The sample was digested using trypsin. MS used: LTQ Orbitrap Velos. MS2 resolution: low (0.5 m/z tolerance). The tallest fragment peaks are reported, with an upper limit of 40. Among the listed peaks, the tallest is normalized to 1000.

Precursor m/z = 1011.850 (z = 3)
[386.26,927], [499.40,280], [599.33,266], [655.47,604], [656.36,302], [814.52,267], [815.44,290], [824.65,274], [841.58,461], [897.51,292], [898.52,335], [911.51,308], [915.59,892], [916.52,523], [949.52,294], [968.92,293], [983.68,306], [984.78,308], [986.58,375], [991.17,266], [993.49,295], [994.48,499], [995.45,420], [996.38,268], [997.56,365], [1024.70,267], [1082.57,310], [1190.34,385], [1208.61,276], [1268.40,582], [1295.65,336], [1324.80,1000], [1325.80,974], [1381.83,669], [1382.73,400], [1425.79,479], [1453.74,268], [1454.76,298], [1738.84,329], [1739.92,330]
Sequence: LQAATTDLTPEQLAWVSGYFWGVLNPR
Certainty: fairly high
Other candidates: nothing close
PTMs: none | Monoisotopic mass: 3032.5396 Da | Share of listed intensity explained: 56% | Bond coverage: 10 of 26 | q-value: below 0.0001 | Residues whose order the peaks leave open: L1-L8, P10-A14, W15-V16, G18-F20, G22-V23, P26-R27
Marked peaks: 1324.80 = b24++, 386.26 = y3, 915.59 = b9, 1381.83 = b25++, 655.47 = y6, 1268.40 = b23++, 916.52 = b9 13C, 841.58 = y7, 1190.34 = b21++, 1295.65 = y11, 898.52 = b9-NH3, 1739.92 = b16 13C, 1738.84 = b16, 656.36 = y6 13C, 1454.76 = b14 13C, 897.51 = b9-H2O, 499.40 = y4, 1208.61 = y10, 1453.74 = b14, 814.52 = b8